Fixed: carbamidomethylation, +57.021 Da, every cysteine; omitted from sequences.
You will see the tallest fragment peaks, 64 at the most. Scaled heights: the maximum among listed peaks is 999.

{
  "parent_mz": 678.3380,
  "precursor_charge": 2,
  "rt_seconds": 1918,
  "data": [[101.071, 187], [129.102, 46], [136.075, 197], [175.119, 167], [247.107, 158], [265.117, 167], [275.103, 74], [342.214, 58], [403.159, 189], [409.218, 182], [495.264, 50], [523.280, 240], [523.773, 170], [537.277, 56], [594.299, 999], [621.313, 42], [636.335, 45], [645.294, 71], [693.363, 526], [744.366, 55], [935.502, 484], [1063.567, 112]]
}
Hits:
#1 EYQK[GG]VGQSFR: confident
Mods: a diglycine remnant of ubiquitin on K4
Chemical formula: C59H90N18O19
Theoretical neutral mass: 1354.6630 Da
Explained intensity: 92%
Stretches of unproven order: E1-Y2, S8-F9
Matched peaks: 175.119 (y1), 409.218 (y3), 537.277 (y4), 594.299 (y5), 693.363 (y6), 935.502 (y7), 1063.567 (y8), 523.280 (y8-H2O^2), 523.773 (y8-NH3^2), 275.103 (b2-H2O), 403.159 (b3-H2O), 645.294 (b4-H2O), 744.366 (b5-H2O), 265.117 (a2), 342.214 (K[GG]V internal), 101.071 (immonium Q), 136.075 (immonium Y)

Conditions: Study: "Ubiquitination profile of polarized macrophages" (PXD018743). Species of origin: Mus musculus. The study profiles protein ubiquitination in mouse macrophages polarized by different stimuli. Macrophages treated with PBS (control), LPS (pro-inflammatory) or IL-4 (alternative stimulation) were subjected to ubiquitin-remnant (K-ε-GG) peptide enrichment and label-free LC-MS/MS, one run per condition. The proteins had been digested by trypsin. Instrument and fragmentation method: Q Exactive, HCD.